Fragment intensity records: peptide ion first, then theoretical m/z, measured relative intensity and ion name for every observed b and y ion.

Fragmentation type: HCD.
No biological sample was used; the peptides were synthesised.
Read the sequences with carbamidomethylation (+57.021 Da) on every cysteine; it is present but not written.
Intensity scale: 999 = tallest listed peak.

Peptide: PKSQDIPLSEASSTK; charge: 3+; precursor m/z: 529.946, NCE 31
	709.336; 999 = y7
	460.240; 802 = y9++
	919.473; 699 = y9
	669.357; 432 = b6
	147.113; 365 = y1
	822.420; 361 = y8
	556.273; 334 = b5
	493.262; 289 = y5
	622.304; 246 = y6
	422.225; 186 = y4
	383.708; 183 = b7++
	278.640; 161 = b5++
	226.155; 117 = b2
	335.182; 101 = b6++

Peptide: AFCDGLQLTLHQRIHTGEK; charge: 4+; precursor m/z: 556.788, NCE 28
	669.346; 999 = y17+++
	716.905; 448 = y12++
	780.934; 370 = y13++
	660.363; 324 = y11++
	616.003; 244 = y16+++
	219.113; 204 = b2
	865.987; 201 = y15++
	553.297; 135 = y9++
	147.113; 120 = y1
	923.500; 119 = y16++
	609.839; 117 = y10++
	577.660; 90 = y15+++
	379.143; 78 = b3
	837.476; 66 = y14++
	558.653; 50 = y14+++
	484.767; 44 = y8++
	478.272; 35 = y12+++
	333.177; 35 = y3
	792.334; 32 = b7
	520.958; 30 = y13+++
	514.261; 27 = b13+++
	571.283; 27 = y5
	286.145; 27 = y5++
	434.225; 23 = y4

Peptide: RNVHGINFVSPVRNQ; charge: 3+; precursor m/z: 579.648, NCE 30
	396.217; 999 = b7++
	700.374; 917 = y6
	469.751; 805 = b8++
	613.342; 444 = y5
	799.442; 272 = y7
	282.654; 261 = b5++
	307.174; 153 = y5++
	519.286; 144 = b9++
	339.196; 140 = b6++
	147.076; 137 = y1
	564.300; 131 = b5
	507.279; 127 = b4
	1060.553; 110 = y9
	677.384; 107 = b6
	791.427; 105 = b7
	562.802; 98 = b10++
	946.510; 90 = y8
	254.143; 78 = b4++
	350.690; 75 = y6++
	938.495; 50 = b8
	370.220; 49 = b3
	516.289; 40 = y4
	795.934; 38 = b14++
	417.220; 32 = y3
	684.363; 24 = y12++
	1037.564; 23 = b9
	1230.659; 12 = y11
	738.913; 10 = b13++
	1124.596; 9 = b10
	261.119; 8 = y2
	611.328; 7 = b11++
	1173.637; 6 = y10
	271.151; 5 = b2

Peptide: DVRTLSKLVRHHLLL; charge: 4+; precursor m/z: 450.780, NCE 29
	481.616; 999 = b12+++
	519.311; 922 = b13+++
	721.921; 404 = b12++
	132.102; 345 = y1
	557.006; 210 = b14+++
	653.391; 164 = b11++
	245.186; 164 = y2
	608.388; 96 = y10++
	435.930; 81 = b11+++
	585.336; 55 = b5
	778.463; 48 = b13++
	500.824; 44 = y8++
	564.872; 44 = y9++
	529.339; 35 = y13+++
	672.367; 33 = b6
	371.204; 27 = b3
	584.862; 26 = b10++
	457.277; 21 = b8++
	800.462; 20 = b7
	390.244; 14 = b10+++
	215.103; 12 = b2
	562.361; 10 = y14+++
	236.629; 10 = b4++
	405.928; 6 = y10+++

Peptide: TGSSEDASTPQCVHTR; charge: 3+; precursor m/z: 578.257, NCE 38
	897.436; 999 = y7
	449.222; 590 = y7++
	159.076; 452 = b2
	672.325; 339 = y5
	413.226; 222 = y3
	800.383; 195 = y6
	175.119; 174 = y1
	1085.516; 135 = y9
	276.167; 129 = y2
	512.294; 123 = y4
	998.484; 116 = y8
	246.108; 76 = b3
	499.745; 72 = y8++
	578.780; 69 = y10++
	543.261; 64 = y9++
	1156.553; 40 = y10
	207.116; 31 = y3++
	744.331; 29 = y13++

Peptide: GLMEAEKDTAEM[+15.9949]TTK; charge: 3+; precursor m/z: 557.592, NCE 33
	750.831; 999 = y13++
	685.311; 800 = y12++
	620.790; 706 = y11++
	171.113; 470 = b2
	912.398; 424 = y8
	520.750; 267 = y9++
	696.323; 247 = y6
	625.286; 239 = y5
	797.371; 219 = y7
	147.113; 208 = y1
	248.160; 166 = y2
	585.271; 162 = y10++
	1040.493; 152 = y9
	496.244; 147 = y4
	349.208; 144 = y3
	302.153; 83 = b3
	1169.535; 61 = y10
	1240.573; 60 = y11
	874.398; 43 = b8
	502.233; 19 = b5

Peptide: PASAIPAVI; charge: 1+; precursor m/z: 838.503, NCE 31
	327.166; 999 = b4
	399.260; 615 = y4
	440.250; 409 = b5
	169.097; 222 = b2
	231.170; 155 = y2
	256.129; 130 = b3
	707.409; 41 = b8
	608.340; 40 = b7
	512.344; 39 = y5
	537.303; 32 = b6

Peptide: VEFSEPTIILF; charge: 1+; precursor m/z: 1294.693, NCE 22
	703.439; 999 = y6
	1016.530; 997 = b9
	903.446; 886 = b8
	1129.614; 587 = b10
	592.261; 240 = b5
	790.362; 149 = b7
	832.482; 68 = y7
	1066.582; 43 = y9
	689.314; 39 = b6
	376.187; 27 = b3
	463.219; 27 = b4
	919.513; 27 = y8
	229.118; 15 = b2
	392.254; 14 = y3
	279.170; 9 = y2

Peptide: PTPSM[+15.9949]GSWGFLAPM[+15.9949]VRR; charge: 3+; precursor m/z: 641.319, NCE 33
	862.424; 999 = y15++
	199.108; 627 = b2
	813.898; 575 = y14++
	696.864; 528 = y12++
	770.382; 356 = y13++
	175.119; 281 = y1
	531.797; 190 = y9++
	624.837; 146 = y10++
	912.948; 118 = y16++
	674.377; 94 = y5
	337.692; 82 = y5++
	373.211; 58 = y6++
	668.353; 50 = y11++